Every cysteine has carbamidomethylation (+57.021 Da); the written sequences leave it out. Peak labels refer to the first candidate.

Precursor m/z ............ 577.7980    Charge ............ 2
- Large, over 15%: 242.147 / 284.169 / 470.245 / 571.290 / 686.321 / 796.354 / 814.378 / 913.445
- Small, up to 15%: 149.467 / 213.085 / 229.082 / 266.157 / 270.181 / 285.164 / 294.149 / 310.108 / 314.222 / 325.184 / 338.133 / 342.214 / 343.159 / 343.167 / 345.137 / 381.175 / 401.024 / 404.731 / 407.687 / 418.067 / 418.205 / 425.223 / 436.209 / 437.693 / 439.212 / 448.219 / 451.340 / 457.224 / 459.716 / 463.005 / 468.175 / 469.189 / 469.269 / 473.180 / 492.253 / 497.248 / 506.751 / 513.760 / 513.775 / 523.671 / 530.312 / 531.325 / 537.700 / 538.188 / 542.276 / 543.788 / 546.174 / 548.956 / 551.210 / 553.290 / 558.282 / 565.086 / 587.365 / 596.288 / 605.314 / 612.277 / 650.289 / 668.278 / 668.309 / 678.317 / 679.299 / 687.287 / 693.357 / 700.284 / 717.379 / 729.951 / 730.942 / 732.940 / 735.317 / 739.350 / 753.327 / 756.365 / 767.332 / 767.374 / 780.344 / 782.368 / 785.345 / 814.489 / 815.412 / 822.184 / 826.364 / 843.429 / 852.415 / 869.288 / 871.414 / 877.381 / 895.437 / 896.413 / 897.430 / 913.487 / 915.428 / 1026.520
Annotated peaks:
  242.147 b3
  266.157 y2-18
  284.169 y2
  343.159 int VQD
  345.137 int QDT
  407.687 y6^2
  448.219 y7-18^2
  457.224 y7^2
  469.269 b5
  470.245 y3
  513.775 y8^2
  542.276 y9^2
  553.290 y4-18
  571.290 y4
  668.309 y5-18
  686.321 y5
  796.354 y6-18
  814.378 y6
  843.429 a8
  871.414 b8
  895.437 y7-18
  896.413 y7-17
  913.445 y7
  1026.520 y8
Suggested sequence: AGIVQDTWHK - secure
Modifications: none
Elemental formula: C52H79N15O15
Mass error: -5.7 ppm
Share of listed intensity explained: 59%
Bond coverage: 8 of 9
Protein match: Ribosome binding protein 1 (RRBP1, F1MDC1)
Organism: Bos taurus

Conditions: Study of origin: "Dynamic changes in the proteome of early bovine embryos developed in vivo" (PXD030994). Organism(s): Bos taurus. Sample details: strain: Holstein (donor dams); material: pooled embryos; setting: developed in vivo; time: blastocyst. The digesting enzyme was trypsin. Tandem mass spectra were obtained on timsTOF Pro.